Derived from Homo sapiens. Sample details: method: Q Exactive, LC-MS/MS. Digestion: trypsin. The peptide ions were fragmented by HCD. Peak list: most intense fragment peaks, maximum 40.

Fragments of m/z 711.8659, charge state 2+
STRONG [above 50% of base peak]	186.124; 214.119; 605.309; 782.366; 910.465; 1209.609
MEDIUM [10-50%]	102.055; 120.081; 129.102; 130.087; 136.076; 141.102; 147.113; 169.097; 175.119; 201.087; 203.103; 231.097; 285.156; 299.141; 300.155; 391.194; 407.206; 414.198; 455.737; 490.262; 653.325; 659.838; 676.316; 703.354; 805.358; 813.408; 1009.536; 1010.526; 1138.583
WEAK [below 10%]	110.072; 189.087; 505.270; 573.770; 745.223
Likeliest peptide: NVAEVKEYVSER
Confidence: 99%
Other candidates: nothing close
Calculated mass: 1421.7151 Da; Precursor mass error: +1.5 ppm; Matched intensity: 75%; Bonds covered: 9 of 11; Protein: Cytochrome P450 2E1 (CYP2E1, P05181); Location: 238-249; Observed mass: 1421.717 Da; Stretches of unproven order: N1-V2, S10-E11
Assignments: 175.12 (y1); 391.19 (y3); 490.26 (y4); 653.33 (y5); 782.37 (y6); 910.47 (y7); 455.74 (y7²⁺); 1009.54 (y8); 505.27 (y8²⁺); 1138.58 (y9); 1209.61 (y10); 605.31 (y10²⁺); 214.12 (b2); 285.16 (b3); 414.20 (b4); 186.12 (a2); 703.35 (parent-NH3²⁺); 201.09 (internal-AE); 300.16 (internal-VAE); 102.06 (immonium E); 136.08 (immonium Y)